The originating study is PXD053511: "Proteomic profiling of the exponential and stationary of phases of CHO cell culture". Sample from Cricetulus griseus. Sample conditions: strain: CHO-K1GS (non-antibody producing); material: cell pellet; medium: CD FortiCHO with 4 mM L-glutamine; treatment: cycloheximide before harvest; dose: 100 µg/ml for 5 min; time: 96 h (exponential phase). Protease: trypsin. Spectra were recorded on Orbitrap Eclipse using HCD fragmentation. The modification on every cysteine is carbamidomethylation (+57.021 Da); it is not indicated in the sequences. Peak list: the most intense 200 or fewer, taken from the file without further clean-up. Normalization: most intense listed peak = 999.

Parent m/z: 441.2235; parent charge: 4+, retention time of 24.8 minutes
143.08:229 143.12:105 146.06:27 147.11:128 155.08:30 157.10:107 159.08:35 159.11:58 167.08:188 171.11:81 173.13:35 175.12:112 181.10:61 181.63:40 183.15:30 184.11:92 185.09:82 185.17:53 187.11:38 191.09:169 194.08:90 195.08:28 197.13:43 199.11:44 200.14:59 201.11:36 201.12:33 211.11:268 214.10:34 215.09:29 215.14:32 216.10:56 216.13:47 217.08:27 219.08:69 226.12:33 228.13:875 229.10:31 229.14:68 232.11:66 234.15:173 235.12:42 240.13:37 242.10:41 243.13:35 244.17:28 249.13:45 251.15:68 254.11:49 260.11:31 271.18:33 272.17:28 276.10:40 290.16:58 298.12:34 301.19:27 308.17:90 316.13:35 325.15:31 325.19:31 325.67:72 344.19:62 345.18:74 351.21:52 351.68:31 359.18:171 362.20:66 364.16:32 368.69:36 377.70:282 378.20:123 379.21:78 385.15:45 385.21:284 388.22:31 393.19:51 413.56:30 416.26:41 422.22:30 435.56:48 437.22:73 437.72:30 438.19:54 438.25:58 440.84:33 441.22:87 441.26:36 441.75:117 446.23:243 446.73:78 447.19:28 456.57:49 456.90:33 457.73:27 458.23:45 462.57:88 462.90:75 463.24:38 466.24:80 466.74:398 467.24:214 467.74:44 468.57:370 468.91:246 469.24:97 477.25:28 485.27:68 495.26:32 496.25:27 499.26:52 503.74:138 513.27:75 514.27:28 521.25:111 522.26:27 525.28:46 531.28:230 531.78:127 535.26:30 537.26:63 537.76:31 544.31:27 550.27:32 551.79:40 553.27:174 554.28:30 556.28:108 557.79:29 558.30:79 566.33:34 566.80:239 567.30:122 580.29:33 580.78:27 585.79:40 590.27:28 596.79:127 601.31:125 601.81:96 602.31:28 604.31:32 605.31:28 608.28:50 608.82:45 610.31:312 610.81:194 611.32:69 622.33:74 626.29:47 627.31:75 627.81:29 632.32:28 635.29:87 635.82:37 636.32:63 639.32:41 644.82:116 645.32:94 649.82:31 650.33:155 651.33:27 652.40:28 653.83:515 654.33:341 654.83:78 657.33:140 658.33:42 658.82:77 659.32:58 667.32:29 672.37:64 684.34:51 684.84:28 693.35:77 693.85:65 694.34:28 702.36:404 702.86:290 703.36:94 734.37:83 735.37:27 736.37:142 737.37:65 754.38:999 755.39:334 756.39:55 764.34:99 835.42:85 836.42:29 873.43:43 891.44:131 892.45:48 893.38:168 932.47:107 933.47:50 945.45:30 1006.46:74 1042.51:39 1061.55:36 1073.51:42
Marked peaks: y(1) 147.11; y(2) 234.15; y(3) 362.20; y(4) 499.26; y(5) 556.28; y(6) 657.33; y(7) 754.38; y(7)++ 377.70; y(8) 891.44; y(8)++ 446.23; y(10) 1061.55; y(10)++ 531.28; y(11)++ 566.80; y(12)++ 610.31; y(13)++ 653.83; y(14)++ 702.36; y(14)+++ 468.57; y(14)++++ 351.68; b(2) 228.13; b(3) 359.18; b(11)++ 553.27; b(13)++ 632.32; y(2)-H2O 216.13; y(3)-H2O 344.19; y(3)-NH3 345.18; y(6)-H2O 639.32; y(7)-H2O 736.37; y(7)-H2O++ 368.69; y(8)-H2O 873.43; y(8)-H2O++ 437.22; y(11)-H2O++ 557.79; y(12)-H2O++ 601.31; y(13)-H2O++ 644.82; y(14)-H2O++ 693.35; b(2)-NH3 211.11; a(2) 200.14; precursor++++ 441.22; int(GL-CO) 143.12; int(PS-CO) 157.10; int(SA) 159.08; int(PS-H2O) 167.08; int(GL) 171.11; int(PT-H2O) 181.10; int(PS) 185.09; int(PT) 199.11; int(MP-CO) 201.11; int(QS) 216.10; int(MP) 229.10; int(QM-CO) 232.11; int(HP) 235.12; int(LH) 251.15; int(QM) 260.11; int(MPS-H2O) 298.12; int(GLH) 308.17; int(MPS) 316.13; int(AGLH) 379.21; int(HPTG) 393.19; int(PSSAGL) 513.27; int(PTGHQ) 521.25; int(PTGHQS) 608.28; b(2) iso1 229.14; y(7)++ iso1 378.20; y(8)-H2O++ iso1 437.72; y(8)++ iso1 446.73; y(14)+++ iso1 468.91; y(14)+++ iso2 469.24; int(PSSAGL) iso1 514.27; y(10)++ iso1 531.78; y(11)++ iso1 567.30; y(12)-H2O++ iso1 601.81; y(12)-H2O++ iso2 602.31; y(12)++ iso1 610.81; y(12)++ iso2 611.32; y(13)-H2O++ iso1 645.32; y(13)++ iso1 654.33; y(13)++ iso2 654.83; y(6) iso1 658.33; y(14)-H2O++ iso1 693.85; y(14)++ iso1 702.86; y(14)++ iso2 703.36; y(7) iso1 755.39; y(7) iso2 756.39; y(8) iso1 892.45
Top candidate: VQMPSSAGLHPTGHQSK (0.99)
Mods: none; Chemical formula: C74H120N24O24S; Mass error: +1.2 ppm; Explained intensity: 62%; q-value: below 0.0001
Likely interfering peptide: MSVIEEGDCKR/3 at m/z 441.87, with y(1) 175.12; b(2) 219.08; y(5) 635.29; y(6) 764.34; y(7) 893.38; y(8) 1006.46